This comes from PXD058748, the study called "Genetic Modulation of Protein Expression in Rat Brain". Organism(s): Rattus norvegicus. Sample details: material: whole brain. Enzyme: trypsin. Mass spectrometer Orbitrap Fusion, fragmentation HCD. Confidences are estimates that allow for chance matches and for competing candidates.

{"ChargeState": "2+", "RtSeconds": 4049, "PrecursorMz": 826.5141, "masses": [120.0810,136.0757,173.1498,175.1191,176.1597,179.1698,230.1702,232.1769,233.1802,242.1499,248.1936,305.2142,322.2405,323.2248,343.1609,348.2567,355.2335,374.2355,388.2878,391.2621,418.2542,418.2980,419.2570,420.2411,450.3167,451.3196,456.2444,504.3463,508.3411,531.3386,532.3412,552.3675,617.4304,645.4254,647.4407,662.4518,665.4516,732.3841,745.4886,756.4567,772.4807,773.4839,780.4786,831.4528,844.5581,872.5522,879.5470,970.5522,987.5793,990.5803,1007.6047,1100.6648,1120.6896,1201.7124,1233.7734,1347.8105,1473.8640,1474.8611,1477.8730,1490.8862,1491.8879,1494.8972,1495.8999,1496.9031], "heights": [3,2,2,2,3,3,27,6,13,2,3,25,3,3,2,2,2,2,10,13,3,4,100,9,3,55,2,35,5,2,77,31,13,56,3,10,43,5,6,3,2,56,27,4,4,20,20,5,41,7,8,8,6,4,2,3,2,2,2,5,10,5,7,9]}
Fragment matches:
int(LQ) 242.15
intact tag 305.21
int(QVD) 343.16
int(LLQ) 355.23
a1 391.26
b1 419.26
y1 451.32
int(LQVD) 456.24
a2 504.35
b2 532.34
y2 552.37
a3 617.43
b3 645.43
y3-H2O 647.44
y3 665.45
a4 745.49
b4-NH3 756.46
b4 773.48
y4 780.48
a5 844.56
b5 872.55
y5 879.55
b6-NH3 970.55
b6 987.58
y6-NH3 990.58
y6 1007.60
b7 1100.66
y7 1120.69
b8 1201.71
y8 1233.77
Top hit: (tmtpro)-NLLQVDLTK(tmtpro)
P(correct): 99%
Alternatives: none
Modified residues: a TMTpro tag on the N-terminus and a TMTpro tag on K9; Matched intensity: 79%; Bonds covered: 8 of 8; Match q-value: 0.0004; Order taken from the database: none